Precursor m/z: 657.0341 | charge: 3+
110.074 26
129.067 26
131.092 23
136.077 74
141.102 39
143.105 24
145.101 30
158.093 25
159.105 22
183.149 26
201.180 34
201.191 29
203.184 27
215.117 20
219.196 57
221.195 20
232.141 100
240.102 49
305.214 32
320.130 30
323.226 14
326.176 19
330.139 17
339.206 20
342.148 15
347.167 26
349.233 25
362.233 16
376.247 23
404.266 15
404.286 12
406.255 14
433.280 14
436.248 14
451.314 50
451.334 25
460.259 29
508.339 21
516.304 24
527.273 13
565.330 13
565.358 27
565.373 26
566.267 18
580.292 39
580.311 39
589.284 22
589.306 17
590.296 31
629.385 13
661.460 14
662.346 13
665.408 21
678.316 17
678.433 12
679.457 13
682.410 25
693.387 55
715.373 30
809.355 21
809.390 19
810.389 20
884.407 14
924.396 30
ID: (itraq8)-AGM(ox)IPLQMELGGK(itraq8)
Reliability: 90%
Could also be: -
PTMs: an iTRAQ 8-plex tag on the N-terminus, oxidation on M3 and an iTRAQ 8-plex tag on K13; Calculated mass: 1968.0998 Da; Explained intensity: 16%; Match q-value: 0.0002
Fragment assignments: b1 376.247, y1 451.314, y2 508.339, b3-CH4SO 516.304, y3 565.358, b3 580.311, b4-CH4SO 629.385, y4 678.433, b4 693.387

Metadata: The sample was obtained from Arachis hypogaea. Recorded for this sample: run type: fraction series; material: shell; extract: high-pH reversed-phase peptide fraction; itraq channels: mixed treatment conditions. The digesting enzyme was trypsin. Run on TripleTOF 5600.